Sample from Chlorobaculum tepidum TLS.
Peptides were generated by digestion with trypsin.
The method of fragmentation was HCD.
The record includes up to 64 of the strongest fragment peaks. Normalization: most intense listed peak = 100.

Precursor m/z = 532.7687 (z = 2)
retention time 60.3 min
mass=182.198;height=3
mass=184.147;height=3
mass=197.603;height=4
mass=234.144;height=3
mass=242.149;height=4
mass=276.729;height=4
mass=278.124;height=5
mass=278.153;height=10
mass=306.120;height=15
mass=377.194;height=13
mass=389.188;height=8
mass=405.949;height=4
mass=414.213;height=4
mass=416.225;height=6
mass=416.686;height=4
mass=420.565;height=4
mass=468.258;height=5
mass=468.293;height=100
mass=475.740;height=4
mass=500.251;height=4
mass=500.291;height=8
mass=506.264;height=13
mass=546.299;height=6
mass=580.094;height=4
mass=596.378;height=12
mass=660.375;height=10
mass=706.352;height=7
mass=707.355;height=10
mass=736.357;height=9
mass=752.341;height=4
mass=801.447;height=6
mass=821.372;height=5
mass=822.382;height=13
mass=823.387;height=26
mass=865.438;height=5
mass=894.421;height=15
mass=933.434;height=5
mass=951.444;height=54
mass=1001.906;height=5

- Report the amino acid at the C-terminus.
  Lysine (K)

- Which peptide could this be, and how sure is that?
  IGASTEVEMK
Reliability: confident, 99%
Other contenders: none found

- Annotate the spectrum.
  278.153 is y2; 506.264 is y4; 736.357 is y6; 823.387 is y7; 894.421 is y8; 951.444 is y9; 242.149 is b3; 389.188 is y3-H2O; 933.434 is y9-H2O

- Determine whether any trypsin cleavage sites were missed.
  No missed cleavages.